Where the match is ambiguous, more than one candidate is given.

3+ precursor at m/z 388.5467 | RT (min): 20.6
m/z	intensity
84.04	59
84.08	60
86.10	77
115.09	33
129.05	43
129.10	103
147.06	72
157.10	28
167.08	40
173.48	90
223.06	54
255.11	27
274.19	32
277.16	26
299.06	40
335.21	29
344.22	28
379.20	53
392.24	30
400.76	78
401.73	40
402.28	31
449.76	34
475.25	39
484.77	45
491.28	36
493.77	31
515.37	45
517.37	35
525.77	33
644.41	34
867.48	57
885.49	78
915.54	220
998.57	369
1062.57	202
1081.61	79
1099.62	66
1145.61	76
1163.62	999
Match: TM(ox)DREVRKI (confidence 0.99)
Mods: oxidation on M2
Chemical formula: C47H86N16O16S
Mass error: +4.7 ppm
Explained intensity: 62%
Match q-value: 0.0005
Source protein: Argininosuccinate synthase (ASS1, P00966)
Species: Homo sapiens
Measured neutral mass: 1162.618 Da
Annotated peaks: 84.04 -> immonium E-H2O | 84.08 -> immonium K-NH3 | 86.10 -> immonium L/I | 392.24 -> y6-NH3++ | 400.76 -> y6++ | 449.76 -> y7-NH3++ | 515.37 -> y4 | 644.41 -> y5 | 915.54 -> y7 | 998.57 -> y8-CH4SO | 1062.57 -> y8 | 1163.62 -> p

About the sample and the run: Sample from Homo sapiens. Sample conditions: run type: fraction series; strain: SK-N-MC expressing HLA-A*02:01; material: cells; health: Ewing sarcoma; treatment: untreated; extract: HLA class I peptides (bb7.2 immunoprecipitation); fraction: 2. Sample preparation did not include digestion with a protease. The instrument in this experiment was Orbitrap Fusion.